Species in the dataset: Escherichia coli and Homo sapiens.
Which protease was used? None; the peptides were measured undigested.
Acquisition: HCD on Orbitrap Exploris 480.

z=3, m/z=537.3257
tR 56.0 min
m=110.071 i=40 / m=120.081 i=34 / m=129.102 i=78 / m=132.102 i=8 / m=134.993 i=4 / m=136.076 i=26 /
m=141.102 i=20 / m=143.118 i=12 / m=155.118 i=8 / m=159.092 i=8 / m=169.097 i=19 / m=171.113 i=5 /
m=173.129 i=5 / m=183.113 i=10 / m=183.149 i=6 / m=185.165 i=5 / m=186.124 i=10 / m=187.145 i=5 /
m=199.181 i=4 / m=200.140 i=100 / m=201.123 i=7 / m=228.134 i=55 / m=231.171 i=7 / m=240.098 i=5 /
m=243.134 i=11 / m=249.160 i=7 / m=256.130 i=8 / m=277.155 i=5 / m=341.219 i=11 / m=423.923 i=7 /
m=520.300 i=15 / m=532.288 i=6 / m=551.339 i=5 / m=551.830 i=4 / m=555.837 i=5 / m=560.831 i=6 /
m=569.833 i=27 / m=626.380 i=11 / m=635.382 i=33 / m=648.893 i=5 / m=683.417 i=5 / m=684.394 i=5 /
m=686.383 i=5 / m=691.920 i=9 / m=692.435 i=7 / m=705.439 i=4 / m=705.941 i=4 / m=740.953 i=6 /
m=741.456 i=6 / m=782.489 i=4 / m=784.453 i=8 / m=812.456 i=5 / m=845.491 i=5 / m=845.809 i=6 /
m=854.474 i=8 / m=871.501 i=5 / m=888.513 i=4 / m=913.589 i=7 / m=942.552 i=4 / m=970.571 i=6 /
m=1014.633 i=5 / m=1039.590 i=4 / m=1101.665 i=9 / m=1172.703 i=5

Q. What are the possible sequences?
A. NIIPASTGAAKAVGKVI (0.99)

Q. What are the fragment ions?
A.
  132.102 y1
  231.171 y2
  913.589 y10
  1014.633 y11
  1101.665 y12
  551.339 y12++
  1172.703 y13
  635.382 y14++
  423.923 y14+++
  691.920 y15++
  228.134 b2
  341.219 b3
  626.380 y14-H2O++
  200.140 a2
  256.130 int PAS